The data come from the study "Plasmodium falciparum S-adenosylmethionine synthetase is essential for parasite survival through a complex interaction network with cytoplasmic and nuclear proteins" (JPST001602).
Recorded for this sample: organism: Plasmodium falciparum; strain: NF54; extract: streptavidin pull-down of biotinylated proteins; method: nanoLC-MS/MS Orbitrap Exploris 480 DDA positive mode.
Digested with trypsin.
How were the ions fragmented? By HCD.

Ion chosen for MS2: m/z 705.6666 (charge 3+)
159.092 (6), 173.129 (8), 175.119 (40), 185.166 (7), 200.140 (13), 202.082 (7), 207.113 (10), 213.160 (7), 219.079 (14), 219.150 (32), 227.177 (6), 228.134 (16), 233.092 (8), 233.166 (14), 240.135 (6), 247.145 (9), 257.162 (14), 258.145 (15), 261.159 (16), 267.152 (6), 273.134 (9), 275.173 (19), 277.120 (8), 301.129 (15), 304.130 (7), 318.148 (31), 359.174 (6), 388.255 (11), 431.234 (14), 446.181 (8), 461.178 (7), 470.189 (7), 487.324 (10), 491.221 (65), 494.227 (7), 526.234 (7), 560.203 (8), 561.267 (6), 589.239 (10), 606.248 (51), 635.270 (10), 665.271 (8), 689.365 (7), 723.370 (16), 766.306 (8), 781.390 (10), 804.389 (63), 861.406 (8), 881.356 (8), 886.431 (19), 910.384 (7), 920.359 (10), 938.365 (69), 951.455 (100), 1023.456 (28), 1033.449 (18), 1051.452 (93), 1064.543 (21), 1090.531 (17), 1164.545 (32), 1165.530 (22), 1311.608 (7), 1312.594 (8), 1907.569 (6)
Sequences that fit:
1. HYYSNTDGLIFVVDSNDR (very high, 99%)
Molecular formula: C93H135N25O32
Precursor error: +3.5 ppm
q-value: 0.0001
Precursor neutral mass: 2113.978 Da
Fragment matches: 175.119 is y1; 202.082 is int. SN; 219.150 is int. FV-CO; 227.177 is int. LI; 233.166 is int. IF-CO; 247.145 is int. FV; 261.159 is int. IF; 273.134 is a2; 301.129 is b2; 446.181 is b3-H2O; 461.178 is b8-NH3++; 491.221 is y4; 526.234 is b9++; 606.248 is y5; 665.271 is b5; 804.389 is y7; 881.356 is b7; 920.359 is b8-H2O; 938.365 is b8; 951.455 is y8; 1023.456 is a9; 1033.449 is b9-H2O; 1051.452 is b9; 1064.543 is y9; 1164.545 is b10; 1311.608 is b11